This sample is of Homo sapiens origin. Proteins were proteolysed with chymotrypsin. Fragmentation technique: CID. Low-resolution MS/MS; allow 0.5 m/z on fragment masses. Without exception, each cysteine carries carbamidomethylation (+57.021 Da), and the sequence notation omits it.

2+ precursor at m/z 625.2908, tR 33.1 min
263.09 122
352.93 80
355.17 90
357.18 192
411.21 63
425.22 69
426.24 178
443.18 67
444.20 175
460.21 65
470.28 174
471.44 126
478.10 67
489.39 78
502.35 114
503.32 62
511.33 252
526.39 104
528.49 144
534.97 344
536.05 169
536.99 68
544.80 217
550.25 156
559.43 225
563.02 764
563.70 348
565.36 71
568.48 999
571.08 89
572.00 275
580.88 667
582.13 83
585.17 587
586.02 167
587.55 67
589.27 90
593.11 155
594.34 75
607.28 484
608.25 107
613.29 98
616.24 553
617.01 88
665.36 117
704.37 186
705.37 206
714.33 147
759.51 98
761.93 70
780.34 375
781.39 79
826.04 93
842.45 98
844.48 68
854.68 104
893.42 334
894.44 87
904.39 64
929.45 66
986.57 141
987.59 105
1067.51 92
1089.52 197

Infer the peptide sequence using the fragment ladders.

The precursor ion (m/z 625.2908, charge 2+) has a neutral mass of 1248.567 Da.

y-ion ladder, read starting at the C-terminus, from H2O plus a proton (19.018):
y? 665.36: +646.34 = a stretch that the mass alone does not identify
y? 780.34: +114.98 = D
y? 893.42: +113.08 = L/I
Mass difference, last y ion to MH+: 356.15 = a stretch that the mass alone does not identify

b series read N-terminus first; origin at a proton (1.007):
b? 357.18: +356.17 = a stretch that the mass alone does not identify
b? 470.28: +113.10 = L/I
b? 585.17: +114.89 = D
b? 714.33: +129.16 = E
b? 842.45: +128.12 = K/Q
b? 929.45: +87.00 = S
b? 1089.52: +160.07 = C(+57.02)
The gap from the last b ion to the whole peptide (MH+, less water) is 142.04, which corresponds to possibly A + A

That gives {356.17}LDE(K/Q)SC{142.04}; these steps do not settle the rest. Each L may be isoleucine.

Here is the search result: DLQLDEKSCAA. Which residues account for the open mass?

DLQ weighs 356.170, for the gap of 356.17.
AA weighs 142.074, for the gap of 142.04.
Calculated mass 1248.566 Da; observed 1248.567 Da.

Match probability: 99%
Peak labels:
665.36,y6
780.34,y7
893.42,y8
511.33,y9^2+
357.18,b3
470.28,b4
585.17,b5
714.33,b6
842.45,b7
929.45,b8
1089.52,b9
580.88,b10^2+
616.24,p-18^2+
586.02,b5 M+1
781.39,y7 M+1
894.44,y8 M+1